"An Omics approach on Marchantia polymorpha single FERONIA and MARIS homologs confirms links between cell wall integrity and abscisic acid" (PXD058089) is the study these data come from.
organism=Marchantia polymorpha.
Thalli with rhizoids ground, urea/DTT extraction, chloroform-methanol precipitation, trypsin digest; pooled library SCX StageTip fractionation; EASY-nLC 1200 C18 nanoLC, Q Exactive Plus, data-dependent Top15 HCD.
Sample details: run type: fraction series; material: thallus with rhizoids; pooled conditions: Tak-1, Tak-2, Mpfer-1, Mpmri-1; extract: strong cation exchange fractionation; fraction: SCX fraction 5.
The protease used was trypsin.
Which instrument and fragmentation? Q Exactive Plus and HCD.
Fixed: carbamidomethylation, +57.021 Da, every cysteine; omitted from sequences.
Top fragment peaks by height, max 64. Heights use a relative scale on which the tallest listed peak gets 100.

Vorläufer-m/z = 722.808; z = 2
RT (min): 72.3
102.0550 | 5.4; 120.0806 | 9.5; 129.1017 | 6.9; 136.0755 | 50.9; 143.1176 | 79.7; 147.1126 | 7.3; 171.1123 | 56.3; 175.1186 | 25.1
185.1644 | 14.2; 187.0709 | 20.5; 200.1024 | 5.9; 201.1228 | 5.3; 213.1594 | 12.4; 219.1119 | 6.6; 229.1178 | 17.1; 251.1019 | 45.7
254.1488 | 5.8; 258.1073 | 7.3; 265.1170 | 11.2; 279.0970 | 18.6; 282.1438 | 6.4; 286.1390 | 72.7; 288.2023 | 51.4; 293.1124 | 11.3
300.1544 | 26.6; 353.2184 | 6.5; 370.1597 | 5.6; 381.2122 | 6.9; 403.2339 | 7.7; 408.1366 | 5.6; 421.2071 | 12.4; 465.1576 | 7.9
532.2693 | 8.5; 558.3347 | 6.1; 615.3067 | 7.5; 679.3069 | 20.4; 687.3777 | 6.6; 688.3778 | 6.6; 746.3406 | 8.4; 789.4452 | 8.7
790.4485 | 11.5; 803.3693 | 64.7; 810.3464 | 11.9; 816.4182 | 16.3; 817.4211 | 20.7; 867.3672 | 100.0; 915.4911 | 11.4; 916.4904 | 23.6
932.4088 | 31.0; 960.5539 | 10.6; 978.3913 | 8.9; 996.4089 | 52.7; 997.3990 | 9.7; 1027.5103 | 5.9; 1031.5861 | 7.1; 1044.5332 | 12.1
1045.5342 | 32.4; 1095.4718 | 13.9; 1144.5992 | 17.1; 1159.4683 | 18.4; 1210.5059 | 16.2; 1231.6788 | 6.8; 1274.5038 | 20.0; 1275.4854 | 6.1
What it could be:
1. GLDYEGMM(+15.99)EDLR (prob. 0.98)
Elemental formula: C59H93N15O23S2
Calculated monoisotopic mass: 1443.6010 Da
Matched intensity: 68%
Backbone bonds with an ion: 9 of 11
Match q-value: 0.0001
Residues the ladder does not order: G1-L2, E9-D10
Peak assignments:
102.0550  E immonium
136.0755  Y immonium
143.1176  a2
171.1123  b2
175.1186  y1
201.1228  internal-LD-CO
229.1178  internal-LD
251.1019  internal-DY-CO
265.1170  internal-YE-CO
279.0970  internal-DY
286.1390  b3
288.2023  y2
293.1124  internal-YE
408.1366  internal-DYE
465.1576  internal-DYEG
532.2693  y4
615.3067  y5-CH4SO
679.3069  y5
803.3693  y7-CH4SO
810.3464  y6
867.3672  y7
932.4088  y8-CH4SO
978.3913  y8-H2O
996.4089  y8
1095.4718  y9-CH4SO
1159.4683  y9
1210.5059  y10-CH4SO
1274.5038  y10
Probable second peptide in the scan: EGLVEVEEANVVR (2+), giving b2 187.0709, b3 300.1544, y5 558.3347, y6 687.3777, y7 816.4182, y8 915.4911, y9 1044.5332